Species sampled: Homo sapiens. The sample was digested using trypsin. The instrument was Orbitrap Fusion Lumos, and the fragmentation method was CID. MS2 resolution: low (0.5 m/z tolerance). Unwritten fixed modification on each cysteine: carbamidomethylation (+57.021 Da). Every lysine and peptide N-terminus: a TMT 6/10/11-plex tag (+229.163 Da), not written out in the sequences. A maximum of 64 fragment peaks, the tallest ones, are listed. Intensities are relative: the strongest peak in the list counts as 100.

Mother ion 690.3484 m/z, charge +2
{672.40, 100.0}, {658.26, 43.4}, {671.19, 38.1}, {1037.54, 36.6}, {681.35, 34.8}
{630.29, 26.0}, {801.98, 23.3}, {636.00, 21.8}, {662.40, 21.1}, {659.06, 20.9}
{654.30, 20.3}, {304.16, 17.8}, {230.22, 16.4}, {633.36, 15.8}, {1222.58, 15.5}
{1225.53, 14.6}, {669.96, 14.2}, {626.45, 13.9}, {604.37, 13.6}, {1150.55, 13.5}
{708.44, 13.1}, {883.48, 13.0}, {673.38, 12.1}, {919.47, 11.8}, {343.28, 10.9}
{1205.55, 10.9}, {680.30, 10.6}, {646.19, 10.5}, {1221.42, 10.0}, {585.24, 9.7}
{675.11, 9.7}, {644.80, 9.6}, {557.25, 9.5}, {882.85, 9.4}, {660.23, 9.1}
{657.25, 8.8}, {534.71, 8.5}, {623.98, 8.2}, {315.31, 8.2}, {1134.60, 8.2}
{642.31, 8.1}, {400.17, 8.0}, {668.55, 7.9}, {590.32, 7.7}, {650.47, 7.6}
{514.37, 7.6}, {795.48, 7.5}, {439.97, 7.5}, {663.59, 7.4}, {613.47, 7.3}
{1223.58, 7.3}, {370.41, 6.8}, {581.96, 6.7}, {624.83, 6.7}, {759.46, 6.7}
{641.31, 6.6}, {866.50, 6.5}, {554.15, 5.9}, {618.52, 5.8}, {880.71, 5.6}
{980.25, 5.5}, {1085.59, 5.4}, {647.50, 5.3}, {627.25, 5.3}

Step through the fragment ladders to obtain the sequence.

Converting the precursor at m/z 690.3484 (2+) to neutral mass gives 1378.682 Da.

The y ladder begins at 19.018 (water plus a proton) and is read from the C-terminus:
y ion 708.44: +689.42 = a gap, not read here
y ion 795.48: +87.04 = S
y ion 866.50: +71.02 = A
y ion 1037.54: +171.04 = perhaps G + N (order unknown)
From the last y ion to the whole peptide (MH+): 342.15 = L/I with the terminal +229.16

b series (read from the N-terminus; start 1.007, a proton):
b1 343.28: +342.27 = L/I with the terminal +229.16
b2 400.17: +56.89 = G
b3 514.37: +114.20 = N
b4 585.24: +70.87 = A
b5 672.40: +87.16 = S
b6 759.46: +87.06 = S
b7 919.47: +160.01 = C(+57.02)
b9 1134.60: +215.13 = perhaps N + T, or Q + S (order unknown)
b10 1205.55: +70.95 = A
Last b ion to whole peptide (MH+, less water): 156.13 = R

Together the steps give LGNASSC[215.13]AR, with each open stretch written as its mass. Each L may be isoleucine.

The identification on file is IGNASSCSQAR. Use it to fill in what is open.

SQ weighs 215.091, for the gap of 215.13.
Total: 1378.683 Da calculated, 1378.682 Da from the precursor.

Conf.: almost certain, 99%
Peak identities:
y6 708.44
y7 795.48
y8 866.50
y10 1037.54
b1 343.28
b2 400.17
b3 514.37
b4 585.24
b5 672.40
b6 759.46
b7 919.47
b9 1134.60
b10 1205.55
b5-H2O 654.30
a1 315.31
parent-H2O++ 681.35
b5 M+1 673.38